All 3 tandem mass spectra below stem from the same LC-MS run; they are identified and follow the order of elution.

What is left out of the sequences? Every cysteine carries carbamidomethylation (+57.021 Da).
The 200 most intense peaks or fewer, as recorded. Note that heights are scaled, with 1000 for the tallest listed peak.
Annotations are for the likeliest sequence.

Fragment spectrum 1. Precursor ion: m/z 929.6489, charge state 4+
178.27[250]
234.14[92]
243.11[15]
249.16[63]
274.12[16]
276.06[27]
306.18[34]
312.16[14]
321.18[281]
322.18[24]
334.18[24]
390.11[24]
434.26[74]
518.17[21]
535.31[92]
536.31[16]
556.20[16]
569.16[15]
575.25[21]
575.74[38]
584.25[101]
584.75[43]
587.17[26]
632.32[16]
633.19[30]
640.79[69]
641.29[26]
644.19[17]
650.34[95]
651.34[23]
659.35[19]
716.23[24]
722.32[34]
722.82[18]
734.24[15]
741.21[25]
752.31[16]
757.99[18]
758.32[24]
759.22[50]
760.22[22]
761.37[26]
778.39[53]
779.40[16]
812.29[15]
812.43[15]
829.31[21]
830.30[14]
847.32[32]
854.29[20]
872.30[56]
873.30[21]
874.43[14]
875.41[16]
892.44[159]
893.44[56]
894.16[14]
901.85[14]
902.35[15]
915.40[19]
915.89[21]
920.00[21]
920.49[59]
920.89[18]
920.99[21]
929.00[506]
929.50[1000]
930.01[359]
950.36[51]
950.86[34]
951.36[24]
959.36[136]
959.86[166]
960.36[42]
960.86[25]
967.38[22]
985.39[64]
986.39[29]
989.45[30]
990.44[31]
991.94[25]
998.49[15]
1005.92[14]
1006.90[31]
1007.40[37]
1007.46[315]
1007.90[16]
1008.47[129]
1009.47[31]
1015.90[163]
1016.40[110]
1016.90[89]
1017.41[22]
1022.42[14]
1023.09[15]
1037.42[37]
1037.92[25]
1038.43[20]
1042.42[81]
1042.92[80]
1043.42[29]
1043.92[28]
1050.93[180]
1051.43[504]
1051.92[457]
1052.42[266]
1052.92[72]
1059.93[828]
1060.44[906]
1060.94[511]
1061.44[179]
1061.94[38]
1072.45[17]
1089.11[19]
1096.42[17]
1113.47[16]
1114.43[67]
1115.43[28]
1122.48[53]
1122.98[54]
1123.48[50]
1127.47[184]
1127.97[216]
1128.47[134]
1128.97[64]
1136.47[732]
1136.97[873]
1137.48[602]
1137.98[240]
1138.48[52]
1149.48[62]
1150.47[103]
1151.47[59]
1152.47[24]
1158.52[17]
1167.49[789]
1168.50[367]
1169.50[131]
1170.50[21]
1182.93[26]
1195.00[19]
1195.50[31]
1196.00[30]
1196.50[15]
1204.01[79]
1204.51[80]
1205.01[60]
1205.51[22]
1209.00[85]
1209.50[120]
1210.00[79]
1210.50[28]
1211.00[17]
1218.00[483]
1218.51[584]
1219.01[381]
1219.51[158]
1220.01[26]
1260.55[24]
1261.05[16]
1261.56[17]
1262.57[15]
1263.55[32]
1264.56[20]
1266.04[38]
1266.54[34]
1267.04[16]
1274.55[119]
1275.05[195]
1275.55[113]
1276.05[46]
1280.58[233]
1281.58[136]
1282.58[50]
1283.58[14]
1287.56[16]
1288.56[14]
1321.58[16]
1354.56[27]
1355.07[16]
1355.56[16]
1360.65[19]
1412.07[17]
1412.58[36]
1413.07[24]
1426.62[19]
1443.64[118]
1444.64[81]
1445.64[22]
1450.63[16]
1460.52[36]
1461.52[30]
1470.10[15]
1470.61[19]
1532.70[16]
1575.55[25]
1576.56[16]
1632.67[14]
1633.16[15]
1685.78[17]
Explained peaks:
* 234.14 = y2
* 321.18 = y3
* 434.26 = y4
* 535.31 = y5
* 650.34 = y6
* 778.39 = y7
* 892.44 = y8
* 1007.46 = y9
* 1167.49 = y10
* 584.25 = y10^2
* 1280.58 = y11
* 640.79 = y11^2
* 1443.64 = y12
* 722.32 = y12^2
* 587.17 = b4
* 644.19 = b5
* 759.22 = b6
* 872.30 = b7
* 985.39 = b8
* 1114.43 = b9
* 1460.52 = b12
* 1575.55 = b13
* 901.85 = b15^2
* 959.36 = b16^2
* 1015.90 = b17^2
* 1051.43 = b18^2
* 1136.47 = b19^2
* 757.99 = b19^3
* 1218.00 = b20^2
* 1274.55 = b21^2
* 1354.56 = b22^2
* 1412.07 = b23^2
* 1022.42 = b25^3
* 632.32 = y6-H2O
* 761.37 = y7-NH3
* 874.43 = y8-H2O
* 875.41 = y8-NH3
* 989.45 = y9-H2O
* 990.44 = y9-NH3
* 1149.48 = y10-H2O
* 1150.47 = y10-NH3
* 575.25 = y10-H2O^2
* 575.74 = y10-NH3^2
* 1263.55 = y11-NH3
* 1426.62 = y12-NH3
* 569.16 = b4-H2O
* 741.21 = b6-H2O
* 854.29 = b7-H2O
* 967.38 = b8-H2O
* 1096.42 = b9-H2O
* 950.36 = b16-H2O^2
* 1006.90 = b17-H2O^2
* 1042.42 = b18-H2O^2
* 1127.47 = b19-H2O^2
* 1209.00 = b20-H2O^2
* 1266.04 = b21-NH3^2
* 243.11 = internal NQ
* 274.12 = internal IC
* 276.06 = internal CD
* 306.18 = internal K[+42.0106]Y-CO
* 334.18 = internal K[+42.0106]Y
* 390.11 = internal CDN
* 518.17 = internal CDNQ
* 322.18 = y3 iso1
* 536.31 = y5 iso1
* 584.75 = y10^2 iso1
* 641.29 = y11^2 iso1
* 651.34 = y6 iso1
* 722.82 = y12^2 iso1
* 758.32 = b19^3 iso1
* 760.22 = b6 iso1
* 779.40 = y7 iso1
* 873.30 = b7 iso1
* 893.44 = y8 iso1
* 902.35 = b15^2 iso1
* 950.86 = b16-H2O^2 iso1
* 951.36 = b16-H2O^2 iso2
* 959.86 = b16^2 iso1
* 960.36 = b16^2 iso2
* 960.86 = b16^2 iso3
* 986.39 = b8 iso1
* 1007.40 = b17-H2O^2 iso1
* 1007.90 = b17-H2O^2 iso2
* 1008.47 = y9 iso1
* 1009.47 = y9 iso2
* 1016.40 = b17^2 iso1
* 1016.90 = b17^2 iso2
* 1017.41 = b17^2 iso3
* 1042.92 = b18-H2O^2 iso1
* 1043.42 = b18-H2O^2 iso2
* 1043.92 = b18-H2O^2 iso3
* 1051.92 = b18^2 iso1
* 1052.42 = b18^2 iso2
* 1052.92 = b18^2 iso3
* 1115.43 = b9 iso1
* 1127.97 = b19-H2O^2 iso1
* 1128.47 = b19-H2O^2 iso2
* 1128.97 = b19-H2O^2 iso3
* 1136.97 = b19^2 iso1
* 1137.48 = b19^2 iso2
* 1137.98 = b19^2 iso3
* 1151.47 = y10-NH3 iso1
* 1152.47 = y10-NH3 iso2
* 1168.50 = y10 iso1
* 1169.50 = y10 iso2
* 1170.50 = y10 iso3
* 1209.50 = b20-H2O^2 iso1
* 1210.00 = b20-H2O^2 iso2
* 1210.50 = b20-H2O^2 iso3
* 1218.51 = b20^2 iso1
* 1219.01 = b20^2 iso2
* 1219.51 = b20^2 iso3
* 1264.56 = y11-NH3 iso1
* 1266.54 = b21-NH3^2 iso1
* 1267.04 = b21-NH3^2 iso2
* 1275.05 = b21^2 iso1
* 1275.55 = b21^2 iso2
* 1276.05 = b21^2 iso3
* 1281.58 = y11 iso1
* 1282.58 = y11 iso2
* 1283.58 = y11 iso3
* 1355.07 = b22^2 iso1
* 1355.56 = b22^2 iso2
* 1412.58 = b23^2 iso1
* 1413.07 = b23^2 iso2
* 1444.64 = y12 iso1
* 1445.64 = y12 iso2
* 1461.52 = b12 iso1
* 1576.56 = b13 iso1
Candidate sequences: {"ECCHGDLLECADDRADLAK[+42.0106]YICDNQDTISSK with an M+1 precursor": "99%"}
Chemical formula: C149H236N44O59S4; Share of listed intensity explained: 68%; Cleavages seen: 23 of 30; Taxon: Bos taurus

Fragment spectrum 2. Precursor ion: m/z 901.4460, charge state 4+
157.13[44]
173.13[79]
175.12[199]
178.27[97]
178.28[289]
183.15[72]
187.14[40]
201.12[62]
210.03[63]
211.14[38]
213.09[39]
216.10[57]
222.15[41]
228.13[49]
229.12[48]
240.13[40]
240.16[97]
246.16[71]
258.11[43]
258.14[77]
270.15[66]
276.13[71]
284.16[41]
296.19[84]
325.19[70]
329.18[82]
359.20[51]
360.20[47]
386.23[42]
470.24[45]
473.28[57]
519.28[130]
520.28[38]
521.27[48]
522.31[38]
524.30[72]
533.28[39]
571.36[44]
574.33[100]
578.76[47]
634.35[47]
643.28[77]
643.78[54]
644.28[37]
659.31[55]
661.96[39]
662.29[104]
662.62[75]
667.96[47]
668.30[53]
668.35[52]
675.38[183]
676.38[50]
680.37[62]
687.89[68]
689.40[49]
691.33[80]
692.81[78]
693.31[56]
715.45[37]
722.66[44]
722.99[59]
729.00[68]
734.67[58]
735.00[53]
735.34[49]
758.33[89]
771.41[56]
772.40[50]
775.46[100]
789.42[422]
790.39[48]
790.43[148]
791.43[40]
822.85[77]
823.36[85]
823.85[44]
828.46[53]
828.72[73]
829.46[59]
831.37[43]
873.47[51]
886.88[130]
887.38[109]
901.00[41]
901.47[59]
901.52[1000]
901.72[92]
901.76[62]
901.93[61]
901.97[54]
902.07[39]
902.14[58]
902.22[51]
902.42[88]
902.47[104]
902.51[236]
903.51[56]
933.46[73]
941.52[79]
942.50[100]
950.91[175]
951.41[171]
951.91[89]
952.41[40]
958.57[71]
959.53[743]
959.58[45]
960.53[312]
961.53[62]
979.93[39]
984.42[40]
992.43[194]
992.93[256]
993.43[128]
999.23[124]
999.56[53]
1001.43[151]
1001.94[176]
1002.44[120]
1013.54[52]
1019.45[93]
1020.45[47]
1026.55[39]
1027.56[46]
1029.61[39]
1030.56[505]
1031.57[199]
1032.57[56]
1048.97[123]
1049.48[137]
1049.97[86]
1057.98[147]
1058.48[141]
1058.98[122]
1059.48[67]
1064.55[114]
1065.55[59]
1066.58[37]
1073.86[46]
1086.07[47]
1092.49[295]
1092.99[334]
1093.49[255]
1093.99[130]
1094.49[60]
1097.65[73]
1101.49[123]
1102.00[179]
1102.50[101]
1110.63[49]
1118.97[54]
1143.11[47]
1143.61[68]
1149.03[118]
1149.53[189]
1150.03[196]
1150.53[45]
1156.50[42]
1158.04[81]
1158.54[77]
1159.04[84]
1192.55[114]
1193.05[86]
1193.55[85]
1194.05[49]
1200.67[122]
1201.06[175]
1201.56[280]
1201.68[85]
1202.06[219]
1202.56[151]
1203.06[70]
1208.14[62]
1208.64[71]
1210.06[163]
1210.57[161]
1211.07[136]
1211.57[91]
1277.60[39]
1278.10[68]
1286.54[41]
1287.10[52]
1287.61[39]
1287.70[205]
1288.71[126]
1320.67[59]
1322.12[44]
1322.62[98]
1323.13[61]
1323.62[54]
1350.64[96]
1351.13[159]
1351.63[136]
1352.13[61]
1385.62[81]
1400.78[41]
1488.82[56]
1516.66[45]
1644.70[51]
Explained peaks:
* 175.12 = y1
* 246.16 = y2
* 360.20 = y3
* 473.28 = y4
* 574.33 = y5
* 675.38 = y6
* 789.42 = y7
* 959.53 = y9
* 1030.56 = y10
* 1200.67 = y11
* 1287.70 = y12
* 1400.78 = y13
* 1019.45 = b9
* 1156.50 = b10
* 578.76 = b10^2
* 643.28 = b11^2
* 692.81 = b12^2
* 758.33 = b13^2
* 1644.70 = b14
* 822.85 = b14^2
* 886.88 = b15^2
* 950.91 = b16^2
* 1001.43 = b17^2
* 667.96 = b17^3
* 1057.98 = b18^2
* 1101.49 = b19^2
* 734.67 = b19^3
* 1158.04 = b20^2
* 1322.12 = b23^2
* 1350.64 = b24^2
* 771.41 = y7-H2O
* 772.40 = y7-NH3
* 941.52 = y9-H2O
* 942.50 = y9-NH3
* 1013.54 = y10-NH3
* 992.43 = b17-H2O^2
* 1048.97 = b18-H2O^2
* 1092.49 = b19-H2O^2
* 1149.03 = b20-H2O^2
* 1149.53 = b20-NH3^2
* 1192.55 = b21-H2O^2
* 1277.60 = b22-H2O^2
* 1278.10 = b22-NH3^2
* 173.13 = internal IS-CO
* 201.12 = internal IS
* 216.10 = internal NT
* 228.13 = internal IN
* 229.12 = internal EV
* 240.13 = internal SK[+42.0106]-H2O
* 258.11 = internal EQ
* 258.14 = internal SK[+42.0106]
* 329.18 = internal SK[+42.0106]A
* 643.78 = b11^2 iso1
* 644.28 = b11^2 iso2
* 668.30 = b17^3 iso1
* 676.38 = y6 iso1
* 693.31 = b12^2 iso1
* 735.00 = b19^3 iso1
* 735.34 = b19^3 iso2
* 790.43 = y7 iso1
* 791.43 = y7 iso2
* 823.36 = b14^2 iso1
* 823.85 = b14^2 iso2
* 887.38 = b15^2 iso1
* 951.41 = b16^2 iso1
* 951.91 = b16^2 iso2
* 952.41 = b16^2 iso3
* 960.53 = y9 iso1
* 961.53 = y9 iso2
* 992.93 = b17-H2O^2 iso1
* 993.43 = b17-H2O^2 iso2
* 1001.94 = b17^2 iso1
* 1002.44 = b17^2 iso2
* 1020.45 = b9 iso1
* 1031.57 = y10 iso1
* 1032.57 = y10 iso2
* 1049.48 = b18-H2O^2 iso1
* 1049.97 = b18-H2O^2 iso2
* 1058.48 = b18^2 iso1
* 1058.98 = b18^2 iso2
* 1059.48 = b18^2 iso3
* 1092.99 = b19-H2O^2 iso1
* 1093.49 = b19-H2O^2 iso2
* 1093.99 = b19-H2O^2 iso3
* 1102.00 = b19^2 iso1
* 1102.50 = b19^2 iso2
* 1150.03 = b20-NH3^2 iso1
* 1150.53 = b20-NH3^2 iso2
* 1158.54 = b20^2 iso1
* 1159.04 = b20^2 iso2
* 1193.05 = b21-H2O^2 iso1
* 1193.55 = b21-H2O^2 iso2
* 1194.05 = b21-H2O^2 iso3
* 1201.68 = y11 iso1
* 1288.71 = y12 iso1
* 1322.62 = b23^2 iso1
* 1323.13 = b23^2 iso2
* 1323.62 = b23^2 iso3
* 1351.13 = b24^2 iso1
* 1351.63 = b24^2 iso2
* 1352.13 = b24^2 iso3
Candidate sequences: {"MDESDRTAIHEVMEQQTISISK[+42.0106]AGINTTLNAR with an M+1 precursor": "99%"}
Chemical formula: C148H249N45O55S2; Share of listed intensity explained: 59%; Cleavages seen: 23 of 31; Taxon: Saccharomyces cerevisiae

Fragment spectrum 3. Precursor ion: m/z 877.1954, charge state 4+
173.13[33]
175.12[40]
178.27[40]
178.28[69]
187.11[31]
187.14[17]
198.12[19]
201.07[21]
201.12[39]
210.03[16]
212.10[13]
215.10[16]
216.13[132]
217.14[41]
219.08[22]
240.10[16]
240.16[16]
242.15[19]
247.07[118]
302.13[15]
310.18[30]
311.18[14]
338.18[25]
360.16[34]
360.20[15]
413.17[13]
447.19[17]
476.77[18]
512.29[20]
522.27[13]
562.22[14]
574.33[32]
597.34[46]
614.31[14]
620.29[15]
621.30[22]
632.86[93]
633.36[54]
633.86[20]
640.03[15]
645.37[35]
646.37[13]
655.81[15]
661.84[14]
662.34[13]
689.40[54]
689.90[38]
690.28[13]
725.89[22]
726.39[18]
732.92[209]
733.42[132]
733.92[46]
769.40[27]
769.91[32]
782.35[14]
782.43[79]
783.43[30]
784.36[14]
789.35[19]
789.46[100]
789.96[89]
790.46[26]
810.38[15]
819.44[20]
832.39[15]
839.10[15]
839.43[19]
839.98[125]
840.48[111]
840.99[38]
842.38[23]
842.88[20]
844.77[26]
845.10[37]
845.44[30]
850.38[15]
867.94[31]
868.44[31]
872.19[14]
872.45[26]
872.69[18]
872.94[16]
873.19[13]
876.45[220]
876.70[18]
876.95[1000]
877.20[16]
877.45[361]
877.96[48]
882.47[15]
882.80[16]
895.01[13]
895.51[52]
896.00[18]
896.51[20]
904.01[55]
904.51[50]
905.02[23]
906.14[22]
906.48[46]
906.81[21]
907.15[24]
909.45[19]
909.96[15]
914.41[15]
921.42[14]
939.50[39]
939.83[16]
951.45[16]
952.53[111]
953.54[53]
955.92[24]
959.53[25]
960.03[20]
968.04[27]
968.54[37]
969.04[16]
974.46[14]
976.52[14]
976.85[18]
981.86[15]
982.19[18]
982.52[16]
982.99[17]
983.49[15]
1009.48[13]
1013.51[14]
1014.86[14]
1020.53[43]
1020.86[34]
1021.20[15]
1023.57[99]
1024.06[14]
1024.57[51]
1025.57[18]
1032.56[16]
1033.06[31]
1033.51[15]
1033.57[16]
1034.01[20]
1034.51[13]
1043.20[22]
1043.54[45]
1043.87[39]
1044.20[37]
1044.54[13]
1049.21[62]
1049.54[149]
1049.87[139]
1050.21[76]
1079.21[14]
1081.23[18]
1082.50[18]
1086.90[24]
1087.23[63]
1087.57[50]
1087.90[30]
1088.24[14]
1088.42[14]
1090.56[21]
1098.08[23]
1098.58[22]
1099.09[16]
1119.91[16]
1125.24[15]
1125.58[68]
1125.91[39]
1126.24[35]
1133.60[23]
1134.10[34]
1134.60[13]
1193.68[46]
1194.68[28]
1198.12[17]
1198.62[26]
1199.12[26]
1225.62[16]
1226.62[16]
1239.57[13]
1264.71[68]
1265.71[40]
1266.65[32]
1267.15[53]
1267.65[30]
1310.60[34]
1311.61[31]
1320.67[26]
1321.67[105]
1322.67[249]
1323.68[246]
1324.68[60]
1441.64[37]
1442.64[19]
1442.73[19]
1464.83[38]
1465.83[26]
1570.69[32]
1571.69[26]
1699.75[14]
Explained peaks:
* 175.12 = y1
* 360.20 = y3
* 574.33 = y5
* 645.37 = y6
* 782.43 = y7
* 895.51 = y8
* 952.53 = y9
* 476.77 = y9^2
* 1023.57 = y10
* 512.29 = y10^2
* 1193.68 = y11
* 597.34 = y11^2
* 1264.71 = y12
* 632.86 = y12^2
* 689.40 = y13^2
* 1464.83 = y14
* 732.92 = y14^2
* 789.46 = y15^2
* 839.98 = y16^2
* 904.01 = y17^2
* 968.04 = y18^2
* 1032.56 = y19^2
* 1098.08 = y20^2
* 1133.60 = y21^2
* 1198.12 = y22^2
* 1266.65 = y23^2
* 844.77 = y23^3
* 882.47 = y24^3
* 906.14 = y25^3
* 981.86 = y27^3
* 1086.90 = y30^3
* 1125.24 = y31^3
* 247.07 = b2
* 360.16 = b3
* 447.19 = b4
* 562.22 = b5
* 690.28 = b6
* 789.35 = b7
* 1239.57 = b11
* 620.29 = b11^2
* 1310.60 = b12
* 655.81 = b12^2
* 1441.64 = b13
* 1570.69 = b14
* 895.01 = y17-H2O^2
* 959.53 = y18-NH3^2
* 1024.06 = y19-NH3^2
* 955.92 = b17-NH3^2
* 219.08 = a2
* 872.45 = precursor-H2O^4
* 872.69 = precursor-NH3^4
* 173.13 = internal IS-CO
* 201.12 = internal IS
* 242.15 = internal AK[+42.0106]
* 633.36 = y12^2 iso1
* 633.86 = y12^2 iso2
* 646.37 = y6 iso1
* 689.90 = y13^2 iso1
* 733.42 = y14^2 iso1
* 733.92 = y14^2 iso2
* 783.43 = y7 iso1
* 789.96 = y15^2 iso1
* 790.46 = y15^2 iso2
* 840.48 = y16^2 iso1
* 840.99 = y16^2 iso2
* 845.10 = y23^3 iso1
* 845.44 = y23^3 iso2
* 872.94 = precursor-NH3^4 iso1
* 873.19 = precursor-NH3^4 iso2
* 882.80 = y24^3 iso1
* 896.51 = y8 iso1
* 904.51 = y17^2 iso1
* 905.02 = y17^2 iso2
* 906.48 = y25^3 iso1
* 906.81 = y25^3 iso2
* 907.15 = y25^3 iso3
* 953.54 = y9 iso1
* 960.03 = y18-NH3^2 iso1
* 968.54 = y18^2 iso1
* 969.04 = y18^2 iso2
* 982.19 = y27^3 iso1
* 982.52 = y27^3 iso2
* 1024.57 = y10 iso1
* 1025.57 = y10 iso2
* 1033.06 = y19^2 iso1
* 1033.57 = y19^2 iso2
* 1087.23 = y30^3 iso1
* 1087.57 = y30^3 iso2
* 1087.90 = y30^3 iso3
* 1098.58 = y20^2 iso1
* 1099.09 = y20^2 iso2
* 1125.58 = y31^3 iso1
* 1125.91 = y31^3 iso2
* 1126.24 = y31^3 iso3
* 1134.10 = y21^2 iso1
* 1134.60 = y21^2 iso2
* 1194.68 = y11 iso1
* 1198.62 = y22^2 iso1
* 1199.12 = y22^2 iso2
* 1265.71 = y12 iso1
* 1267.15 = y23^2 iso1
* 1267.65 = y23^2 iso2
* 1311.61 = b12 iso1
* 1442.64 = b13 iso1
* 1465.83 = y14 iso1
* 1571.69 = b14 iso1
Candidate sequences: {"MDISDQVAIHEAMEQQTISIAK[+42.0106]AGIHATLNAR with an M+1 precursor": "99%"}
Chemical formula: C148H246N44O50S2; Share of listed intensity explained: 47%; Cleavages seen: 29 of 31; Taxon: Saccharomyces cerevisiae

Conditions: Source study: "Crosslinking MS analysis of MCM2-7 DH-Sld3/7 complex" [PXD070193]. This one is from Saccharomyces cerevisiae. Crosslinking mass spectrometry was used to check the 3D organisation of the phosphorylated MCM2-7 double hexamer bound to Sld3-Sld7, especially the flexible Sld3/7 regions, in support of cryo-EM models. A single BS3-crosslinked preparation was digested and fractionated by size exclusion chromatography, and each fraction was analysed by LC-MS/MS, with some fractions injected twice. The sample was digested using trypsin. Mass spectrometer used: Orbitrap Fusion Lumos.